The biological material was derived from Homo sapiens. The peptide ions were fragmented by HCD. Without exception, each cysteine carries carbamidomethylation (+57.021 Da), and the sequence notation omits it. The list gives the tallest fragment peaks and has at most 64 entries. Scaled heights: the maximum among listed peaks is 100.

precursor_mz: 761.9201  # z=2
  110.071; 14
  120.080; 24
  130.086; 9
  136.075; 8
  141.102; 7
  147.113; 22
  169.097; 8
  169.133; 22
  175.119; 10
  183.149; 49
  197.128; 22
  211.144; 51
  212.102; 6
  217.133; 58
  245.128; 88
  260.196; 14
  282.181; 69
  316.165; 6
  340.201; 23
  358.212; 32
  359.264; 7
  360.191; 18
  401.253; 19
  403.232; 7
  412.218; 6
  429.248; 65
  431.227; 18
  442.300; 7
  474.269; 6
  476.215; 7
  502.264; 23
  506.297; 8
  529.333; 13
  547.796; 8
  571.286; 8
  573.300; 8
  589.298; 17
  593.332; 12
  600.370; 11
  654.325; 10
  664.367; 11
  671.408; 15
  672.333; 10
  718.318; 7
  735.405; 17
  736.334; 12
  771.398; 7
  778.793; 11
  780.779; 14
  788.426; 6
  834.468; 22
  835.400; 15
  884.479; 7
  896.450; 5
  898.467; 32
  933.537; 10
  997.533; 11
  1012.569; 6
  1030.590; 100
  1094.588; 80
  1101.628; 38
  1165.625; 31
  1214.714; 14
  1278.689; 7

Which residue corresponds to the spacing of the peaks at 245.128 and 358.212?
A difference of 113.084 is observed; it matches leucine or isoleucine (L/I), residue mass 113.084.

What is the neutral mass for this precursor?
Neutral mass: 1521.826 Da; formula: (m/z − 1.00728) × 2.

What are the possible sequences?
FPIAPVYAASM[+15.9949]VLK (prob. 99%)

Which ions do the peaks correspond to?
mz,ion
1030.590,y10-64
245.128,b2
1094.588,y10
282.181,internal PIA
429.248,b4
217.133,a2
211.144,internal PI
183.149,internal PI-28
1101.628,y11-64
358.212,b3
898.467,y8
1165.625,y11
120.080,F immonium
340.201,b3-18
502.264,internal PVYAA
834.468,y8-64
169.133,internal PV-28
147.113,y1
197.128,internal PV
401.253,a4
360.191,internal PVY
431.227,internal APVY
589.298,internal PVYAAS
735.405,y7
671.408,y7-64
260.196,y2
1214.714,y12-64
529.333,y5-64
593.332,y5
600.370,y6-64
664.367,y6
997.533,y9
933.537,y9-64
130.086,y1-17
547.796,y10^2+
506.297,y4
136.075,Y immonium
169.097,internal AP
442.300,y4-64
359.264,y3
141.102,internal AP-28
788.426,b7